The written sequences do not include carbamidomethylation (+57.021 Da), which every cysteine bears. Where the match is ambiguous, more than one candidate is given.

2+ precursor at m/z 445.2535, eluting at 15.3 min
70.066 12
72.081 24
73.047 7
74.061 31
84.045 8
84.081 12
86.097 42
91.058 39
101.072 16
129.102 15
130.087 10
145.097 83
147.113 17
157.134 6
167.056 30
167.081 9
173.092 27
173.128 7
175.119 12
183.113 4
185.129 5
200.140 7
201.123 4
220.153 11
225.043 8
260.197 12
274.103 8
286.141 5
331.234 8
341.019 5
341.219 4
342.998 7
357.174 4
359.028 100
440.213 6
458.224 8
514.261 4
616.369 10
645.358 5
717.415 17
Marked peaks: {"147.113": "y1 +K", "260.197": "y2 +L", "331.234": "y3 +A", "616.369": "y6 +GDL", "717.415": "y7 +T", "173.092": "b2 +TA", "129.102": "y1-H2O", "130.087": "y1-NH3", "74.061": "a1", "145.097": "a2", "274.103": "internal-TGD", "286.141": "internal-GDL", "357.174": "internal-GDLA", "84.081": "imm K-NH3", "86.097": "imm L/I"}
Possible peptides: {"TATGDLALK": 0.99}
Modified residues: none; Elemental formula: C38H68N10O14; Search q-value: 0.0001; Neutral mass: 888.492 Da; Stretches of unproven order: T1-A2, G4-L6

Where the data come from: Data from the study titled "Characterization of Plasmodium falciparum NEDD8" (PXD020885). Organism of origin: Saccharomyces cerevisiae. Sample details: strain: BY4741; material: anti-HA immunoprecipitate of cell lysate; genotype: wild type; treatment: anti-HA immunoprecipitation; medium: YPD; extract: in-gel tryptic digest. Proteolytic enzyme: trypsin. Instrument: Q Exactive HF; fragmentation: HCD.